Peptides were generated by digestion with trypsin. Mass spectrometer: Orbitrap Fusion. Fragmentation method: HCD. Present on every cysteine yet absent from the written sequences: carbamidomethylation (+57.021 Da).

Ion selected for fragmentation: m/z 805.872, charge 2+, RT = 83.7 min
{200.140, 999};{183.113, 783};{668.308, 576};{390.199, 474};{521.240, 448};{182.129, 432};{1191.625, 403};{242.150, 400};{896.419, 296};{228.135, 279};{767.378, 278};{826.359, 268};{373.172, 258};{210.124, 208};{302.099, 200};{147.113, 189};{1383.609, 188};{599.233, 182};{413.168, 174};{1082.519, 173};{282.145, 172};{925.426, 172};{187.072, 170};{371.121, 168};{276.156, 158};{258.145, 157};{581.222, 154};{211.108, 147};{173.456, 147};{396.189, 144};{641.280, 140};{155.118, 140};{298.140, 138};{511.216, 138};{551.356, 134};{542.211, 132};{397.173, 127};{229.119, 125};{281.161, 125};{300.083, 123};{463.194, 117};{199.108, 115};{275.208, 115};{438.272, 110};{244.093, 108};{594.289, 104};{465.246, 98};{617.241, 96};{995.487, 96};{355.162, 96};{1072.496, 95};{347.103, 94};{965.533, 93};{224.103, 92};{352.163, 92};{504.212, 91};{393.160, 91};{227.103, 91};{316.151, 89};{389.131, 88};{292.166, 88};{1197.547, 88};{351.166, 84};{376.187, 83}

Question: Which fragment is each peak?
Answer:
147.113 y1
187.072 int AD
200.140 a2
210.124 b2-H2O
211.108 b2-NH3
228.135 b2
229.119 int VE
244.093 int NE
258.145 y2-H2O
276.156 y2
281.161 b3-H2O
282.145 b3-NH3
298.140 int SVE-H2O
302.099 int ADD
316.151 int SVE
373.172 y3-NH3
376.187 int EVF
389.131 int ADDS
390.199 y3
393.160 int FMN
396.189 b4-H2O
397.173 b4-NH3
504.212 y4-NH3
511.216 b5-H2O
521.240 y4
599.233 b6-NH3
668.308 y5
767.378 y6
826.359 b8-H2O
896.419 y7
925.426 b9-H2O
995.487 y8
1072.496 b10-H2O
1082.519 y9
1197.547 y10
1383.609 y12

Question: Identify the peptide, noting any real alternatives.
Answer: QVADDSVEVFMNEK, almost certain, 99%

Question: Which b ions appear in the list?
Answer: b2.